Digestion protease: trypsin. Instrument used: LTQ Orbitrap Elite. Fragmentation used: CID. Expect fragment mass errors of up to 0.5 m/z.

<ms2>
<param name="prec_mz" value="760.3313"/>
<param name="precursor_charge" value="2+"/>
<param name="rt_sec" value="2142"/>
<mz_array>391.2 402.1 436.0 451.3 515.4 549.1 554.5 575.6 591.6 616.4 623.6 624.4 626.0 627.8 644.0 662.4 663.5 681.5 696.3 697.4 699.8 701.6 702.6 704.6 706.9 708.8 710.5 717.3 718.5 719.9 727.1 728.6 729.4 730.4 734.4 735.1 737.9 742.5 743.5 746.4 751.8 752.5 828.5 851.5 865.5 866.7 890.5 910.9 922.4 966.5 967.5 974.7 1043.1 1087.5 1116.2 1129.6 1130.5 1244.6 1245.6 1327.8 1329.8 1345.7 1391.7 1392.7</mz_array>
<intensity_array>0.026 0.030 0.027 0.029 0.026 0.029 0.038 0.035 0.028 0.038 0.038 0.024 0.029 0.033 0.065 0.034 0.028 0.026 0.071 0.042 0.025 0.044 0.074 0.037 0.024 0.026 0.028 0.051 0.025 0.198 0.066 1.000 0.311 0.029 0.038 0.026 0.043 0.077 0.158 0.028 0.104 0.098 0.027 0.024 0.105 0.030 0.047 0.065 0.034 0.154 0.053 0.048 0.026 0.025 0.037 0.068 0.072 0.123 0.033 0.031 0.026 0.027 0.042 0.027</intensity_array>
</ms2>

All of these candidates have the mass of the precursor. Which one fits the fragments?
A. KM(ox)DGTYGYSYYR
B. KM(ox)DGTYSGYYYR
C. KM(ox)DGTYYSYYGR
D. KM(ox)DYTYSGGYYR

KM(ox)DYTYSGGYYR, candidate D.

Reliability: secure, 99%
Fragment annotation:
  391.2 b3
  696.3 y11 2+
  865.5 y7
  866.7 y7 isotope
  966.5 y8
  967.5 y8 isotope
  1129.6 y9
  1244.6 y10
  1245.6 y10 isotope
  1345.7 b11
  1391.7 y11
  1392.7 y11 isotope